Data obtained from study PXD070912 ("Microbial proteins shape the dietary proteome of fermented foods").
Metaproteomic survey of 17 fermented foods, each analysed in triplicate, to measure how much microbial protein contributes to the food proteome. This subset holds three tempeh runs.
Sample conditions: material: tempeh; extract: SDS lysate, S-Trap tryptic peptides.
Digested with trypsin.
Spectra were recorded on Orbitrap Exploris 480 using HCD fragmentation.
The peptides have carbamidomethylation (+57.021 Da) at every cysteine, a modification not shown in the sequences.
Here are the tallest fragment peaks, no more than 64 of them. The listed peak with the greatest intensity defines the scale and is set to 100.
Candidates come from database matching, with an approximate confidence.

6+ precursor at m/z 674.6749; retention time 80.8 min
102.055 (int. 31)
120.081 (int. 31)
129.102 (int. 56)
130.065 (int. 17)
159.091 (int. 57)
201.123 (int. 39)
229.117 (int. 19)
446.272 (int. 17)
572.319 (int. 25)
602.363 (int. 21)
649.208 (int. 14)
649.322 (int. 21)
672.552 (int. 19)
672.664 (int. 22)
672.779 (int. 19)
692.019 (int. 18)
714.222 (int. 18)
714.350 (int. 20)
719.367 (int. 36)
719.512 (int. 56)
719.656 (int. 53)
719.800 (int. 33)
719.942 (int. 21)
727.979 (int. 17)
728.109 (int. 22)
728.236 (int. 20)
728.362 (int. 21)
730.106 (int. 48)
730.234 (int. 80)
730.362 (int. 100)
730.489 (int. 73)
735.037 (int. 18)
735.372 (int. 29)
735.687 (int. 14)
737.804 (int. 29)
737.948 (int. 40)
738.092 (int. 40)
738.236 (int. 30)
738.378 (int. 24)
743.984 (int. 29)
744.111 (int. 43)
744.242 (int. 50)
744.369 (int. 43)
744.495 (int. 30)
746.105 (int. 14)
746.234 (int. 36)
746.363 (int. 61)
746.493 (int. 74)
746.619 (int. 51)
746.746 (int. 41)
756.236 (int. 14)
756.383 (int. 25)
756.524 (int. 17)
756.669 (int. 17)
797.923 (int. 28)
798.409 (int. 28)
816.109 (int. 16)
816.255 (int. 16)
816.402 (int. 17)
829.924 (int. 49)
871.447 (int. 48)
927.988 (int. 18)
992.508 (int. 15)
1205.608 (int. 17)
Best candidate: LNALKPDNRIESEGGFIETWNPNNKPFQCAGVALSR (possible)
Measured neutral mass: 4042.006 Da
Identified fragments: y4 (446.272), y6 +GV (602.363), y11 (1205.608), y15++ (829.924), y19+++ (730.362), b16++ (871.447), b17++ +I (927.988), b18++ +E (992.508), y8-NH3 (816.402), Imm-E (102.055), Imm-F (120.081), Imm-W (159.091)